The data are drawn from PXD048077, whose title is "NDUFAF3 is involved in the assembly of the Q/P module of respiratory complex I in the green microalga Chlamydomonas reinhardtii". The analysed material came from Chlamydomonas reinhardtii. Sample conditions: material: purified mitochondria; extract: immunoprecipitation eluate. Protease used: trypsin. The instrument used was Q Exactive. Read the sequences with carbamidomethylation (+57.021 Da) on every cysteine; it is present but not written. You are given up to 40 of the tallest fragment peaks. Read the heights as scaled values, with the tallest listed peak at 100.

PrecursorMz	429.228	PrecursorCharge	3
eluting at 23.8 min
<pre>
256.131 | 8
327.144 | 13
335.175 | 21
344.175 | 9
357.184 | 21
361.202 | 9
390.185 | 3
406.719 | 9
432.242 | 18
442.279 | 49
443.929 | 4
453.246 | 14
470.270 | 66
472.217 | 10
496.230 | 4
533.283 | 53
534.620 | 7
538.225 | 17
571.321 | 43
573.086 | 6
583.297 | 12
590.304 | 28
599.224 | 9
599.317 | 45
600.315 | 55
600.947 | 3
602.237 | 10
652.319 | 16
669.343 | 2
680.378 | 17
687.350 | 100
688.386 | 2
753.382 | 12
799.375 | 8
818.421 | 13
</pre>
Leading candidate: REALEPGTAWR
ID confidence: 0.99
Modified residues: none | Formula: C56H88N18O17 | Monoisotopic mass: 1284.6575 Da | Intensity explained: 71% | Backbone bonds with an ion: 7 of 10 | From protein: Uncharacterized protein (CHLRE_06g293850v5, A8JFK6) | Species: Chlamydomonas reinhardtii | Residues the ladder does not order: R1-A3, W10-R11
Fragment assignments: y2 +WR = 361.202 | y3 +A = 432.242 | y4 +T = 533.283 | y5 +G = 590.304 | y6 +P = 687.350 | b3 +REA = 357.184 | b4 +L = 470.270 | b5 +E = 599.317 | b7 +PG = 753.382 | y2-NH3 = 344.175 | y6-H2O = 669.343 | y6-H2O²⁺ = 335.175 | y7-NH3 = 799.375 | b4-NH3 = 453.246 | a4 = 442.279 | a5 = 571.321 | internal-PGT = 256.131